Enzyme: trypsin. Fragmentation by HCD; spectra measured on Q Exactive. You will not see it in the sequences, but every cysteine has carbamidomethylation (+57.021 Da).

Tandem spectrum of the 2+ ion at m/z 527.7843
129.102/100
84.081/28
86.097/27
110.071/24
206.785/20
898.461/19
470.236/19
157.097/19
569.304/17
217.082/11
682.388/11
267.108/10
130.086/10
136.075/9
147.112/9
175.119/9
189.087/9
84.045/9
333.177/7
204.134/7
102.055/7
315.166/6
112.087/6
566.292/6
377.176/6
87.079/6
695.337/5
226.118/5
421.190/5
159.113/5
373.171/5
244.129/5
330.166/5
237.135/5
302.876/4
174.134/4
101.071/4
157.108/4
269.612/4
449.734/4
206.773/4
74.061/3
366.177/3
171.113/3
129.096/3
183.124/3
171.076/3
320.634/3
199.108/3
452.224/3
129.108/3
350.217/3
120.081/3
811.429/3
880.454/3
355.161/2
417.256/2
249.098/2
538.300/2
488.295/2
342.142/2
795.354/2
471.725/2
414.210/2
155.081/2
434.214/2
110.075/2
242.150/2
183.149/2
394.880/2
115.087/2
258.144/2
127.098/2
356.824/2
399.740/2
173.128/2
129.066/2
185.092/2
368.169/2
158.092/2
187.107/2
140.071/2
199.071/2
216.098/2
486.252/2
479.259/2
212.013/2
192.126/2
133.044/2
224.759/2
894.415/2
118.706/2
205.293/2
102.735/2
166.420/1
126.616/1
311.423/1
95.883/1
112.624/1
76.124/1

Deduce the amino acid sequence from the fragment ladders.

The 2+ precursor ion, m/z 527.7843, has neutral mass 1053.554 Da.

From a start of water plus a proton (19.018), the y ions read from the C-terminal end:
y1 147.112: +128.094 = K
y2 204.134: +57.022 = G
y3 333.177: +129.043 = E
y4 470.236: +137.059 = H
y5 569.304: +99.068 = V
y6 682.388: +113.084 = L/I
y7 811.429: +129.041 = E
y8 898.461: +87.032 = S
MH+ minus the last y ion: 156.10 = a gap that may be R, or G + V (this step gives no order)

b ions in order from the N-terminus, measured from a proton (1.007):
b(n) 157.097: +156.090 = a gap that may be R, or G + V (this step gives no order)
b(n) 244.129: +87.032 = S
b(n) 373.171: +129.042 = E
b(n) 486.252: +113.081 = L/I

Partial sequence: <gap 156.090>SELVHEGK. Leu and Ile weigh the same, so both are written L.

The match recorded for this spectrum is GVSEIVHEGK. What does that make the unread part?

156.090 = GV (calculated 156.090)
Peptide mass: 1053.545 Da (calculated).

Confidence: high, 90%
Peak identities: 84.045 is E-H2O immonium, 84.081 is K-NH3 immonium, 86.097 is L/I immonium, 102.055 is E immonium, 110.071 is H immonium, 129.102 is a2, 130.086 is y1-NH3, 147.112 is y1, 157.097 is b2, 187.107 is y2-NH3, 189.087 is internal SE-CO, 199.071 is internal SE-H2O, 204.134 is y2, 217.082 is internal SE, 226.118 is b3-H2O, 237.135 is internal VH, 244.129 is b3, 249.098 is internal HE-H2O, 267.108 is internal HE, 315.166 is y3-H2O, 330.166 is internal SEI, 333.177 is y3, 350.217 is internal IVH, 355.161 is b4-H2O, 366.177 is internal VHE, 373.171 is b4, 449.734 is y8++, 452.224 is y4-H2O, 470.236 is y4, 479.259 is internal EIVH, 486.252 is b5, 569.304 is y5, 682.388 is y6, 811.429 is y7, 880.454 is y8-H2O, 898.461 is y8